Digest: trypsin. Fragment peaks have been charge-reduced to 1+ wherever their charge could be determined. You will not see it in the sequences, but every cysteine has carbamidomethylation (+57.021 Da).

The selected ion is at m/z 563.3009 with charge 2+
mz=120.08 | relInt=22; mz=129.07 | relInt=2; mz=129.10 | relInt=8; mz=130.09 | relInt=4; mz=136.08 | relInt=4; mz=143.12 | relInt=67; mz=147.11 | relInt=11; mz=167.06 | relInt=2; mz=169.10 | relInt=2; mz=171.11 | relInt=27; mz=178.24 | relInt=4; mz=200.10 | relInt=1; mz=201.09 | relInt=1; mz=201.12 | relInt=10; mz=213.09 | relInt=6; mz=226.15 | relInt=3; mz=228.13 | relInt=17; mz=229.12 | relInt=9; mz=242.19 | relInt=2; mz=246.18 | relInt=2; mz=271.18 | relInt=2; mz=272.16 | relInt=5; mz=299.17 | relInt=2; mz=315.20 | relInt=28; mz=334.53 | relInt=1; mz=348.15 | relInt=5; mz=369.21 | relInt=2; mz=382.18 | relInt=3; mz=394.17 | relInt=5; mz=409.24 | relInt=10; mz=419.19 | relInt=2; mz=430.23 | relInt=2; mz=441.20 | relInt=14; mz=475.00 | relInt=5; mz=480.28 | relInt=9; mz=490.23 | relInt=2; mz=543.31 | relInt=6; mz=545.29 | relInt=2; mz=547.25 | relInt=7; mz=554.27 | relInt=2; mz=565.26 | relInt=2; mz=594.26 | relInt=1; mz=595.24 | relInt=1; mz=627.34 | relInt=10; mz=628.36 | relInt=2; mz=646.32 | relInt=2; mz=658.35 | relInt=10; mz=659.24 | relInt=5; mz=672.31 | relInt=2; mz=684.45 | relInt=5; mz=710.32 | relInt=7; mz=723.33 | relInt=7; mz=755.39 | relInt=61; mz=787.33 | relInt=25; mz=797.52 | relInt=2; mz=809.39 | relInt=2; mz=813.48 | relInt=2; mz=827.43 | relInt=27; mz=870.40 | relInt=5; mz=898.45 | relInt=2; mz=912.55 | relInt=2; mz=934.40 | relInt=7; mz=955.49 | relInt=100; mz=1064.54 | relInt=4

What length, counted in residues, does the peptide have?
Its length is 11 residues.

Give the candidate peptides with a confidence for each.
AVGAAEFAYVK - 0.99

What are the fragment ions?
120.08: imm. F | 129.07: int(GA) | 129.10: y1-H2O | 130.09: y1-NH3 | 136.08: imm. Y | 143.12: a2 | 147.11: y1 | 171.11: b2 | 200.10: int(GAA) | 201.09: int(AE) | 228.13: b3 | 246.18: y2 | 271.18: a4 | 299.17: b4 | 348.15: int(AEF) | 382.18: int(FAY) | 409.24: y3 | 419.19: int(AAEF) | 480.28: y4 | 646.32: b7 | 827.43: y7 | 955.49: y9

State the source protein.
RNA helicase (LOC113494093, A0A7E5VI89, Trichoplusia ni), residues 887 to 897.

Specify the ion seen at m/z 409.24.
The peak at m/z 409.24 is y3: the last 3 residues (YVK), charge 1+.

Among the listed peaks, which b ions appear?
b2, b3, b4 and b7.

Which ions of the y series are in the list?
y1, y2, y3, y4, y7 and y9.